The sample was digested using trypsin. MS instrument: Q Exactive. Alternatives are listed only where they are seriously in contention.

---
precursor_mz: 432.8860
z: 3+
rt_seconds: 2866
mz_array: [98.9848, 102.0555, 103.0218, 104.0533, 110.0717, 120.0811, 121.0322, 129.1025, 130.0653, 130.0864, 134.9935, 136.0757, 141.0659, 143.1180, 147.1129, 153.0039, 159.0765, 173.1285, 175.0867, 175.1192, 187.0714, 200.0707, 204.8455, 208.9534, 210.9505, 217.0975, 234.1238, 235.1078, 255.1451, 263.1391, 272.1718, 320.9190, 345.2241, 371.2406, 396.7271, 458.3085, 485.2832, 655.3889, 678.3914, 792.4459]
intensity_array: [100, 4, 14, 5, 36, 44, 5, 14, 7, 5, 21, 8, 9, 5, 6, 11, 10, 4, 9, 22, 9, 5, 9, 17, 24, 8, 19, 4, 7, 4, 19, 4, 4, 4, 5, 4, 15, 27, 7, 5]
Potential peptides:
* NFDGAHGINVPR (99%)
PTMs: none | Bond coverage: 6 of 11 | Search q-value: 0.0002 | Order not shown by the fragments: N1-A5, G7-I8
Fragment ions: immonium F at 120.0811; immonium H at 110.0717; y6 at 655.3889; y1 at 175.1192; a2 at 234.1238; y2 at 272.1718; y4 at 485.2832; y2-NH3 at 255.1451; y7 at 792.4459; y7²⁺ at 396.7271; y3 at 371.2406